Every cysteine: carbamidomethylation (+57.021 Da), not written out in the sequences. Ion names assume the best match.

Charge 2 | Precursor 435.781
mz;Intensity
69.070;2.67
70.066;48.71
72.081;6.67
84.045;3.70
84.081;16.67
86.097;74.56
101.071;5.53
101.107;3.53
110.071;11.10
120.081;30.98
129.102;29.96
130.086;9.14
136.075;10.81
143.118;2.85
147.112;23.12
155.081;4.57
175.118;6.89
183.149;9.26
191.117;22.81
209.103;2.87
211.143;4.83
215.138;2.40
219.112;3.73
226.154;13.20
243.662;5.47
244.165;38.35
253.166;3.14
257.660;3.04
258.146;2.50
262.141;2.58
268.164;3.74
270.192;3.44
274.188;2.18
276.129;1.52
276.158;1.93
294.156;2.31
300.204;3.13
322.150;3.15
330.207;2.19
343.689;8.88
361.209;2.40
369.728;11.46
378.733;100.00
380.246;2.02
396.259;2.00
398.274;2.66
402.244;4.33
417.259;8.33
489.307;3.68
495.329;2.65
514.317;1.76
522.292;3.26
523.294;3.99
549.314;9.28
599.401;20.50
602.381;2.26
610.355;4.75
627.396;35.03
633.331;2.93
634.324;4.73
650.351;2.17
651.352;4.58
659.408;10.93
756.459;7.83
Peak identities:
70.066: immonium P
84.081: immonium K-NH3
86.097: immonium L/I
101.107: immonium K
120.081: immonium F
129.102: y1-H2O
130.086: y1-NH3
147.112: y1
183.149: internal PL-CO
211.143: internal PL
226.154: y2-H2O
244.165: y2
253.166: b2-NH3
257.660: b4^2
270.192: b2
417.259: b3
514.317: b4
599.401: a5
627.396: b5
Candidate sequences:
#1 IRFPLPK 95%
Mods: none
Theoretical neutral mass: 869.5487 Da
Share of listed intensity explained: 55%
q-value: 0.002
Stretches of unproven order: I1-R2

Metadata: Sample species: Nasonia vitripennis. For digestion, trypsin was used. For these measurements the instrument was Q Exactive HF.